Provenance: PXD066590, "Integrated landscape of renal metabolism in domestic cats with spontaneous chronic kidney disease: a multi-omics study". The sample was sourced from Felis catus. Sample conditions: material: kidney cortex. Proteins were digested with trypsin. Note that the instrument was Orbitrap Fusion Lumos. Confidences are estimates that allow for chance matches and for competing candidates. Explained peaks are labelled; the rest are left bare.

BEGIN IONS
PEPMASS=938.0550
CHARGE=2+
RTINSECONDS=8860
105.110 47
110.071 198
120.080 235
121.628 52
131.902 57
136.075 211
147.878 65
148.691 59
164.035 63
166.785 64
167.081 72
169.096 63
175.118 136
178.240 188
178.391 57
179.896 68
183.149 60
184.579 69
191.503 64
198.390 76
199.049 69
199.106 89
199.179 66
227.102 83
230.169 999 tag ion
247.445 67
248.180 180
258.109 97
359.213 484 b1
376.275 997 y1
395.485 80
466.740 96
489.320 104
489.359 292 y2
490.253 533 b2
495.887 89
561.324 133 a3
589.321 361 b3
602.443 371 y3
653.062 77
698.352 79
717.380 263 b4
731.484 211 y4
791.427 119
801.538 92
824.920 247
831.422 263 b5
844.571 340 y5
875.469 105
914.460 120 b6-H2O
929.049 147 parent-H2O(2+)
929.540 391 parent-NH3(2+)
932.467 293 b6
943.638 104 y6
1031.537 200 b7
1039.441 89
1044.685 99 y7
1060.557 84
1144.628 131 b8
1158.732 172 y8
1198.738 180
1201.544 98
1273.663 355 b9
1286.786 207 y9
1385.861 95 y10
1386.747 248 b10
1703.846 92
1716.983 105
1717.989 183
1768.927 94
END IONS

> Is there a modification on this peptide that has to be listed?
Yes, the following: a TMT 6/10/11-plex tag on the N-terminus and a TMT 6/10/11-plex tag on K12.

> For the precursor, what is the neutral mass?
Result 1874.095 Da; calc: (m/z − 1.00728) × 2.

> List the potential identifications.
#1 (tmt)-EMVQNTVLELIK(tmt) [secure, 99%]

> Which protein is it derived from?
2,4-dienoyl-CoA reductase 1 (NADK, A0ABI7YMC4), residues 319 to 330.

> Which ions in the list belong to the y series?
y1, y2, y3, y4, y5, y6, y7, y8, y9 and y10.